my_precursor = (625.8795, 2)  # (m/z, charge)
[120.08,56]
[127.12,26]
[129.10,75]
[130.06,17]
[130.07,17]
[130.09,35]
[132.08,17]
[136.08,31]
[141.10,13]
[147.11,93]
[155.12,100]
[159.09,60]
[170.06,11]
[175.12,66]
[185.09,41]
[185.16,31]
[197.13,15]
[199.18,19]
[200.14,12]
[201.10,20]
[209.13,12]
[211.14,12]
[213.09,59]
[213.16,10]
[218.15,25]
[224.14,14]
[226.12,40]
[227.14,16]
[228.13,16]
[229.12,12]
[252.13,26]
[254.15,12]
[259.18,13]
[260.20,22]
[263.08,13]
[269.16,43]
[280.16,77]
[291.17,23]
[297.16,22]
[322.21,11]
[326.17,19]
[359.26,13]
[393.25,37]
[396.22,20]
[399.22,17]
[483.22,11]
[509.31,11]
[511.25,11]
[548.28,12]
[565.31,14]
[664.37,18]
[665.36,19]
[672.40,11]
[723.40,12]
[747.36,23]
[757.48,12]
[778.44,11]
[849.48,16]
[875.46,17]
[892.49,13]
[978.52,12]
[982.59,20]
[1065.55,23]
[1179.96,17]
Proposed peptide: (+26.02)-KNPQAVLDVLK
Estimated confidence: 70%
Could also be: anything else, 30%
Neutral mass: 1249.744 Da
Peaks accounted for: a1+ (127.12) | y1-H2O+ (129.10) | y1-NH3+ (130.09) | y1+ (147.11) | b1+ (155.12) | b2-NH3+ (252.13) | y2+ (260.20) | b2+ (269.16) | PQA internal (297.16) | y3+ (359.26) | PQAV internal (396.22) | AVLD internal (399.22) | PQAVL internal (509.31) | b5-NH3+ (548.28) | b5+ (565.31) | b6+ (664.37) | y7+ (757.48) | b8-NH3+ (875.46) | b8+ (892.49) | y9+ (982.59)

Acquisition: The sample was sourced from Homo sapiens. Digestion: trypsin. Run on Q Exactive HF, fragmented with HCD.